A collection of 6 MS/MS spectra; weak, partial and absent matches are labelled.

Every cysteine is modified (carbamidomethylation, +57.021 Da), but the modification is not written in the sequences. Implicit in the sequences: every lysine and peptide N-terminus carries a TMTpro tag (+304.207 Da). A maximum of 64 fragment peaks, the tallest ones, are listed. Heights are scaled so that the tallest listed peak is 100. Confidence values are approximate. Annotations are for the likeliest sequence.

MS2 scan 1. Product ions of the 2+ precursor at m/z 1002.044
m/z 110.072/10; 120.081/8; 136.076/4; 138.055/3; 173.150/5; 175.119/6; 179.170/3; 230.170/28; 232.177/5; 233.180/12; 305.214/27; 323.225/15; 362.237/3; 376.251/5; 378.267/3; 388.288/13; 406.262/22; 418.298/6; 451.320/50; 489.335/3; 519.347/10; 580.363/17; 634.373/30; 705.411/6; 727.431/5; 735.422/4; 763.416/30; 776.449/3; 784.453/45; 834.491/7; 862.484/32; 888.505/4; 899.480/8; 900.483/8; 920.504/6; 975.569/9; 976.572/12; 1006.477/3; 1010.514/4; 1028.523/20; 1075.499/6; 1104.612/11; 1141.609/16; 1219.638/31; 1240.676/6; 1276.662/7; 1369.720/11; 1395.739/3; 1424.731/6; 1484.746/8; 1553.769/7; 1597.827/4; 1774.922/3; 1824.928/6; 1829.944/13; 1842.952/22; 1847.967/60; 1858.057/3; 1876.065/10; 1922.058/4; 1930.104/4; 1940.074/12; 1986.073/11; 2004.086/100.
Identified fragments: nothing assigned
Proposed sequence: unassigned
Precursor neutral mass: 2002.073 Da

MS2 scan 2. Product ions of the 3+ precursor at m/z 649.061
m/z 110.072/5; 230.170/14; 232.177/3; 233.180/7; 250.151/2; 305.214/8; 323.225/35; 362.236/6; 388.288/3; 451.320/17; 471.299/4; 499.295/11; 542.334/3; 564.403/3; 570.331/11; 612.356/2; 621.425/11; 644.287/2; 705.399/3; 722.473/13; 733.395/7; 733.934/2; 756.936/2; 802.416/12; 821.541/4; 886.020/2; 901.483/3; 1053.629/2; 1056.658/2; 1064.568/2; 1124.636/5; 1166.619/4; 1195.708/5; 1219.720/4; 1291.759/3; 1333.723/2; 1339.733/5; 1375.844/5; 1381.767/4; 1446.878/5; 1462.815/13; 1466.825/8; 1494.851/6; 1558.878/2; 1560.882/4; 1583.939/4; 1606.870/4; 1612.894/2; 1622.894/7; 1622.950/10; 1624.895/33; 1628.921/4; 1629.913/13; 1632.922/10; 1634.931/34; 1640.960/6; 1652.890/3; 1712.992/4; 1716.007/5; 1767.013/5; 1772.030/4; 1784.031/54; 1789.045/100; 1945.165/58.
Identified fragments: nothing assigned
Proposed sequence: none found
Precursor neutral mass: 1944.161 Da

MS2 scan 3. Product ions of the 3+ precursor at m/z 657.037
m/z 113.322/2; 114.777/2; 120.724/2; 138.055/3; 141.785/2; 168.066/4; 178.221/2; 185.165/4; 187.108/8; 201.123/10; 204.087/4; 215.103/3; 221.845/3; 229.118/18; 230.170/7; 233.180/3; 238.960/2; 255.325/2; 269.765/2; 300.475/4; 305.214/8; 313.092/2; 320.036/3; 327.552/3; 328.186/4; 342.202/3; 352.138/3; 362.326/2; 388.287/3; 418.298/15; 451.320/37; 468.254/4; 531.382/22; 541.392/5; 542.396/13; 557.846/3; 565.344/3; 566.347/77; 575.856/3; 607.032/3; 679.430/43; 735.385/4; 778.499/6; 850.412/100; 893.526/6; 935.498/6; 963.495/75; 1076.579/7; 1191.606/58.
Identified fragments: nothing assigned
Proposed sequence: no confident match
Precursor neutral mass: 1968.089 Da

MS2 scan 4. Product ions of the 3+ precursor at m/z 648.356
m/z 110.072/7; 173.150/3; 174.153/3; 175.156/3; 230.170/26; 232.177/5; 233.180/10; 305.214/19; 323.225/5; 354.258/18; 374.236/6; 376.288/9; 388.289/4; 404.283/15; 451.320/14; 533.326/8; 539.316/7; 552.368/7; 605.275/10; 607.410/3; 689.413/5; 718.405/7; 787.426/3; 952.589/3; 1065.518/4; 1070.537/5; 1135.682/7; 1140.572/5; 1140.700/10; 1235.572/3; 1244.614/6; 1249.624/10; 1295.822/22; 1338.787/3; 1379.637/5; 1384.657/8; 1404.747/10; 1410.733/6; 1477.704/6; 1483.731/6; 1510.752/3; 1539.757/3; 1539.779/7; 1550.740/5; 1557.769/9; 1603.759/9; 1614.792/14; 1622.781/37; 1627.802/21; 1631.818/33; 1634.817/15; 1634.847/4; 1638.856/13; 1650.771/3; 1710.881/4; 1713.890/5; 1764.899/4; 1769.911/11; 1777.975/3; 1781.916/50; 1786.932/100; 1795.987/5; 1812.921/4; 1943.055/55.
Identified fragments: nothing assigned
Proposed sequence: not identified
Precursor neutral mass: 1942.046 Da

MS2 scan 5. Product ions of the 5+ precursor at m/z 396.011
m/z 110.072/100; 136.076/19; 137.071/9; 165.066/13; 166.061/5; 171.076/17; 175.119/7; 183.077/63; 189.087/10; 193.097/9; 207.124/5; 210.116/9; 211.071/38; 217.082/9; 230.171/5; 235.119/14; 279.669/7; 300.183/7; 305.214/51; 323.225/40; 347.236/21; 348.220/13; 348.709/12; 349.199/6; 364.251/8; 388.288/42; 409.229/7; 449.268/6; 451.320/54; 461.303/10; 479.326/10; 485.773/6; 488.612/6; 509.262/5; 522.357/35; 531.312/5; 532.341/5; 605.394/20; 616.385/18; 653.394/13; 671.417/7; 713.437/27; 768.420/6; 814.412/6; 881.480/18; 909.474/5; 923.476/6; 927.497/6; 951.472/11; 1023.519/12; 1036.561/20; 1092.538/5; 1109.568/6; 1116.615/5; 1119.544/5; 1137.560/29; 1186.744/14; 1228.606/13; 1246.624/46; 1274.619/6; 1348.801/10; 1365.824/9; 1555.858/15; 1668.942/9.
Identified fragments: nothing assigned
Proposed sequence: unknown
Precursor neutral mass: 1975.019 Da

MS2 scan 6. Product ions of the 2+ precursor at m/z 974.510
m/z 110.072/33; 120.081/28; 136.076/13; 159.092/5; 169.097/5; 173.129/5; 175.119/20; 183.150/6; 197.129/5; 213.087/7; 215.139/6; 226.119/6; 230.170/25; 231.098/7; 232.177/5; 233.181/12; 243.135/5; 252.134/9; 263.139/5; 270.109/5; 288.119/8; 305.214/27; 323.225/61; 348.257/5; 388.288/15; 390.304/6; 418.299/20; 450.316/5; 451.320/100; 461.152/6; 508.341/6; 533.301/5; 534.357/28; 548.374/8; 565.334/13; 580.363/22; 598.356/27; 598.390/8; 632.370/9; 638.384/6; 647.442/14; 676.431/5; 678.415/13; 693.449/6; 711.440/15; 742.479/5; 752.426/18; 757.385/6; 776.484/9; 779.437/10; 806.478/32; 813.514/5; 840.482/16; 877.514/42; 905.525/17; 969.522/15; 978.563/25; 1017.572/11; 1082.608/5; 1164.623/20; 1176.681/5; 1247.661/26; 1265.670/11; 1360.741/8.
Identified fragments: nothing assigned
Proposed sequence: unidentified
Precursor neutral mass: 1947.005 Da

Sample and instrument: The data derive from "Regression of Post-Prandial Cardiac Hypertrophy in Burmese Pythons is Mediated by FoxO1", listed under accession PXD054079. Sample species: Python bivittatus. Proteolysis was carried out with trypsin. These spectra were measured on Q Exactive HF-X. Where isotope peaks gave a fragment's charge, it was converted to its singly charged m/z.